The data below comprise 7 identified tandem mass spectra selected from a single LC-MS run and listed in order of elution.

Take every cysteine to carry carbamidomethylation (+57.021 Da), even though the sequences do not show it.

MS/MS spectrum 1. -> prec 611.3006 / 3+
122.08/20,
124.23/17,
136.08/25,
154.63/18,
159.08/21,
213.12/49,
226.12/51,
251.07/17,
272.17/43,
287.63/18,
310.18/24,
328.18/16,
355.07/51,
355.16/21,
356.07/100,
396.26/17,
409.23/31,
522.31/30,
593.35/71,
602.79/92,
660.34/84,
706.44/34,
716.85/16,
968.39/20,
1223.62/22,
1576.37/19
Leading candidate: TGPQEPSGENELALHPR
Confidence in the match: 90%
Fragment matches:
272.17 → y2+
409.23 → y3+
522.31 → y4+
593.35 → y5+
706.44 → y6+
660.34 → y12++
159.08 → b2+
355.16 → int PQE

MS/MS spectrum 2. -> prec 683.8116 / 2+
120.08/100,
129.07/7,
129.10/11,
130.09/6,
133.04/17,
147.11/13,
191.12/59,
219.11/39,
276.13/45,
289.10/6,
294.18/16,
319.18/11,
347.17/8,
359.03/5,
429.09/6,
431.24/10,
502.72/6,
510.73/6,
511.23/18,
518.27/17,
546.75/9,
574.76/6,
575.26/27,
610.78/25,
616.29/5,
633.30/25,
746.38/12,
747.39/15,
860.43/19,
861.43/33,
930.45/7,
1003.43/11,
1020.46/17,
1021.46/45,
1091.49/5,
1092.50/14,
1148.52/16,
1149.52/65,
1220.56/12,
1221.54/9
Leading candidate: FAGACNIDSHFK
Confidence in the match: 99%
Fragment matches:
147.11 → y1+
294.18 → y2+
431.24 → y3+
518.27 → y4+
633.30 → y5+
746.38 → y6+
860.43 → y7+
1020.46 → y8+
510.73 → y8++
1091.49 → y9+
1148.52 → y10+
574.76 → y10++
219.11 → b2+
276.13 → b3+
347.17 → b4+
129.10 → y1-H2O+
130.09 → y1-NH3+
1003.43 → y8-NH3+
191.12 → a2+
319.18 → a4+
129.07 → int AG
289.10 → int GAC
120.08 → imm. F
133.04 → imm. C(cam)

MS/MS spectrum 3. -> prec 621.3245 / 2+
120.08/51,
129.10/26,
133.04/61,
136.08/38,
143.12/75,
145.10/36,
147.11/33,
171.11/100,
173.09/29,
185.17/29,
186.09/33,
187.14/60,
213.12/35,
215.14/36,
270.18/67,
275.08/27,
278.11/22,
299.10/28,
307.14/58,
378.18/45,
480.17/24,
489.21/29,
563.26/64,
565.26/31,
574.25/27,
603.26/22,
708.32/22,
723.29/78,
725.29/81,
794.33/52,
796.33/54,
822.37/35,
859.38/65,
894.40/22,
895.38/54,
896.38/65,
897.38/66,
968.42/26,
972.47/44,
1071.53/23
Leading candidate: AVVLGEVHETTS
Confidence in the match: 90%
Fragment matches:
574.25 → y5+
859.38 → y8+
972.47 → y9+
1071.53 → y10+
171.11 → b2+
270.18 → b3+
143.12 → a2+

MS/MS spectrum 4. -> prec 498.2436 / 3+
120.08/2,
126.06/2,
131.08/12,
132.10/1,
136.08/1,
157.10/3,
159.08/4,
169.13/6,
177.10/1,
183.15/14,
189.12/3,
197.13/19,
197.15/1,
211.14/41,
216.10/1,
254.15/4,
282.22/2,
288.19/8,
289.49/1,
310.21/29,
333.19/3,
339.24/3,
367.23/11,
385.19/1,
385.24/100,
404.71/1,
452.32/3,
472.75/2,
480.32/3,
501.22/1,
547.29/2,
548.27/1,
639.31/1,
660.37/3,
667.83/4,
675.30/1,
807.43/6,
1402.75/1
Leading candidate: SAGFDAHFIVDTGR
Confidence in the match: 90%
Fragment matches:
333.19 → y3+
547.29 → y5+
660.37 → y6+
807.43 → y7+
472.75 → y8++
639.31 → y11++
667.83 → y12++
159.08 → b2+
216.10 → b3+
131.08 → a2+
120.08 → imm. F

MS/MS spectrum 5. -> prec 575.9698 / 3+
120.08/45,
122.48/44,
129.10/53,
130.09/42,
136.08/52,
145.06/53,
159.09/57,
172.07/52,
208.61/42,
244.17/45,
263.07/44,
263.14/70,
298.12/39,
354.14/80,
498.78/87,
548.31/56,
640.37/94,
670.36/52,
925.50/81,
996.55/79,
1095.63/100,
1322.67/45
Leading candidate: SGNGMAIVAGHIDALTAK
Confidence in the match: 90%
Fragment matches:
925.50 → y9+
996.55 → y10+
498.78 → y10++
1095.63 → y11+
548.31 → y11++
640.37 → y13++
145.06 → b2+
129.10 → y1-H2O+
130.09 → y1-NH3+
298.12 → b4-H2O+
172.07 → int GN

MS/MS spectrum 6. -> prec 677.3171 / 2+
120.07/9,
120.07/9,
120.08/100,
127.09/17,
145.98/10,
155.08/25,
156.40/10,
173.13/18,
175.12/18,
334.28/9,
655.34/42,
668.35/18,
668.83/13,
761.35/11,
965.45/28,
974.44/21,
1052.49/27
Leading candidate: GPFSGFCIEPSR
Confidence in the match: 90%
Fragment matches:
175.12 → y1+
761.35 → y6+
965.45 → y8+
1052.49 → y9+
155.08 → b2+
127.09 → a2+
120.08 → imm. F

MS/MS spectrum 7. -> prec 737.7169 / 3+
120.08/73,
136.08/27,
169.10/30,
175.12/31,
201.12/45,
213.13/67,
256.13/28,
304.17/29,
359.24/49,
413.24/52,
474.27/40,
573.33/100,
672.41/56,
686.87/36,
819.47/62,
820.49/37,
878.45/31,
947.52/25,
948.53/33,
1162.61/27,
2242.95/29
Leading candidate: LFYNSLTPAEQQFVVDAIR
Confidence in the match: 90%
Fragment matches:
175.12 → y1+
359.24 → y3+
474.27 → y4+
573.33 → y5+
672.41 → y6+
819.47 → y7+
947.52 → y8+
686.87 → y12++
201.12 → int SL
120.08 → imm. F
136.08 → imm. Y

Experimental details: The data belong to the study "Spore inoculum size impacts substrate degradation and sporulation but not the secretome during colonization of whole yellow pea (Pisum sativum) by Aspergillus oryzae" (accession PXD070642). The study's record names Lathyrus oleraceus and Aspergillus oryzae RIB40. Protein cleavage by trypsin. What were the spectra measured on? Orbitrap Exploris 480.